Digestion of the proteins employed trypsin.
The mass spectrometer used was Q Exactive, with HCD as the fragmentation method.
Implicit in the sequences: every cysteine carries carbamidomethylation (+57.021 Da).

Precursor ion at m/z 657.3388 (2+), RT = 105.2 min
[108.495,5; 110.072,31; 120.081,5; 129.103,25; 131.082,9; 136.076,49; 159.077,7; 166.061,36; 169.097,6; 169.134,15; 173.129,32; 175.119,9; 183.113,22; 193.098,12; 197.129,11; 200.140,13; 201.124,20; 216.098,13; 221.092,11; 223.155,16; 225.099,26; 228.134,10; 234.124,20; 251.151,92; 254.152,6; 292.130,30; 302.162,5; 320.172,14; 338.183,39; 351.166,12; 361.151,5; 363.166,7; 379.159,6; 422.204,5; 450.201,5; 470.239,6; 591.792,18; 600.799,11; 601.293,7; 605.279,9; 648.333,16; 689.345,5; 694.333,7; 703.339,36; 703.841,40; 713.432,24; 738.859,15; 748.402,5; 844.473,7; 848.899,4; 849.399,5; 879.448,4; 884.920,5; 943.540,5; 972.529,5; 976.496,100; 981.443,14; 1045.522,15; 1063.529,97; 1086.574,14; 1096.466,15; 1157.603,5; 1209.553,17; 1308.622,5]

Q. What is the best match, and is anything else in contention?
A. IHSPMVTELMR [very high, 99%]

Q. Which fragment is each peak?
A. 110.072 = imm. H | 173.129 = internal VT-CO | 175.119 = y1 | 183.113 = internal VT-H2O | 201.124 = internal VT | 223.155 = a2 | 225.099 = internal HS | 251.151 = b2 | 320.172 = b3-H2O | 338.183 = b3 | 591.792 = y10-H2O 2+ | 600.799 = y10 2+ | 648.333 = parent-H2O 2+ | 748.402 = y6 | 879.448 = y7 | 976.496 = y8 | 1045.522 = y9-H2O | 1063.529 = y9

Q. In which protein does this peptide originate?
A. Nucleolar protein 58 (NOP58, A0A8V1A6A3, Gallus gallus), residues 113 to 123.

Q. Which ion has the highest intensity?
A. Ion: y8. m/z: 976.496. Corresponds to the last 8 residues (PMVTELMR), charge 1+.

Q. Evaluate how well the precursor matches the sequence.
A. By calculation the m/z is 657.3389, which means an error of -0.1 ppm.